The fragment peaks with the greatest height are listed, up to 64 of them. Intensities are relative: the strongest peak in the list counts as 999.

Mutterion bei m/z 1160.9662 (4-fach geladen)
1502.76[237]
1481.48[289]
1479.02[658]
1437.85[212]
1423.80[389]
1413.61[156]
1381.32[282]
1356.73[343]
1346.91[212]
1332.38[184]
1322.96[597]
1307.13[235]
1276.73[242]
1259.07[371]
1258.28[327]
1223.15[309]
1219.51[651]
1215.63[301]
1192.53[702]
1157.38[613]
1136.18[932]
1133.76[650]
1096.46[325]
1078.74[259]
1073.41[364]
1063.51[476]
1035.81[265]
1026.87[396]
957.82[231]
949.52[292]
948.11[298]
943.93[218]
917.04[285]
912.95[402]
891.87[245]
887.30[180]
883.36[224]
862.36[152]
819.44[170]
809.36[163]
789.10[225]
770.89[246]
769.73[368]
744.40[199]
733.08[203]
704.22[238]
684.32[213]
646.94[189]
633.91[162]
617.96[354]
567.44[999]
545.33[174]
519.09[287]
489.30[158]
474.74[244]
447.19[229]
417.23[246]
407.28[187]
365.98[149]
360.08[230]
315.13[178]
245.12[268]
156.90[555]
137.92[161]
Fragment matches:
315.13 → y(3) +PAK
519.09 → y(10)(2+)
1133.76 → y(11) +P
567.44 → y(11)(2+)
1078.74 → y(19)(2+)
1136.18 → y(20)(2+) +D
1258.28 → y(22)(2+) +DE
1322.96 → y(23)(2+) +E
949.52 → y(25)(3+) +SD
1481.48 → y(26)(2+) +D
704.22 → b(6)
819.44 → b(7) +D
474.74 → b(8)(2+) +E
1063.51 → b(9) +D
1192.53 → b(10) +E
1423.80 → y(25)(2+) or y(37)(3+)
Peptide: KEDSDEDEDEEDEDDSDEDEDDEEEDEFEPPIVKGVKPAK, probability 90%
Mass error: -0.4 ppm
Matched intensity: 35%
Source protein: Nucleolin (Ncl, P09405)
Protein positions: 142-181
Species: Mus musculus

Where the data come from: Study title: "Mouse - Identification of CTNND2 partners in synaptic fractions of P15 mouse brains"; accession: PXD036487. The material is from Mus musculus. Sample details: strain: Swiss; material: brain synaptic membrane fraction; time: postnatal day 15. Digest: trypsin. Fragmentation: HCD; instrument: Orbitrap Fusion. The fragment scans are low resolution (about ±0.5 m/z).